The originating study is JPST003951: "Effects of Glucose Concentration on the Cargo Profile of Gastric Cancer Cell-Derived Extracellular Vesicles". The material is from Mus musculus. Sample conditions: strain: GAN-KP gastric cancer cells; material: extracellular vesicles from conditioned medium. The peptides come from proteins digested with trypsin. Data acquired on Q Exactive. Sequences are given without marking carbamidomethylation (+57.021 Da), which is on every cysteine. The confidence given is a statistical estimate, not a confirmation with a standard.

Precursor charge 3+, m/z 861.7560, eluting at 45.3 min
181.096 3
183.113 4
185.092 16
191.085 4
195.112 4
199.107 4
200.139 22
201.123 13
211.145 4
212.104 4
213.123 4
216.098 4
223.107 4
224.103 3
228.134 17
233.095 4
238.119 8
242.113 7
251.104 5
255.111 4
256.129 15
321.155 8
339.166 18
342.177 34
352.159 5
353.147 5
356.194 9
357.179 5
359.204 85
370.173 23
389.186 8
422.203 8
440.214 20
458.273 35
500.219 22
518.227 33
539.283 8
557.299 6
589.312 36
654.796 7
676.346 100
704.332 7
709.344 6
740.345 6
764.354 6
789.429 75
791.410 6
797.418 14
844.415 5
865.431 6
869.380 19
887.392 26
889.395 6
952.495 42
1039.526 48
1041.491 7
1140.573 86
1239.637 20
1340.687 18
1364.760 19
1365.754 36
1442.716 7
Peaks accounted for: 359.204 y3, 458.273 y4, 589.312 y5, 676.346 y6, 789.429 y7, 952.495 y8, 1039.526 y9, 1140.573 y10, 1239.637 y11, 1340.687 y12, 389.186 b3, 518.227 b4, 887.392 b8, 342.177 y3-NH3, 500.219 b4-H2O, 251.104 b4-NH3^2, 869.380 b8-H2O, 764.354 b15-NH3^2, 889.395 b17-NH3^2, 233.095 a2, 183.113 int(TV-H2O), 185.092 int(PS), 201.123 int(TV), 216.098 int(SQ), 224.103 int(PGS-H2O), 238.119 int(PGT-H2O), 242.113 int(PGS), 256.129 int(PGT), 357.179 int(PGTT), 370.173 int(PGSQ)
First choice: EMKEPGSQPGTTTVTSYLSMVPSR (very strong, 99%)
Modifications: none
Theoretical neutral mass: 2582.2356 Da
Error: +4.1 ppm
Share of listed intensity explained: 74%
Bond coverage: 13 of 23
From protein: Cd155 (Pvr, Q91WP1)
Position in protein: 189-212
Observed mass: 2582.246 Da
Stretches of unproven order: E1-K3, P5-Q8, P9-T12, P22-R24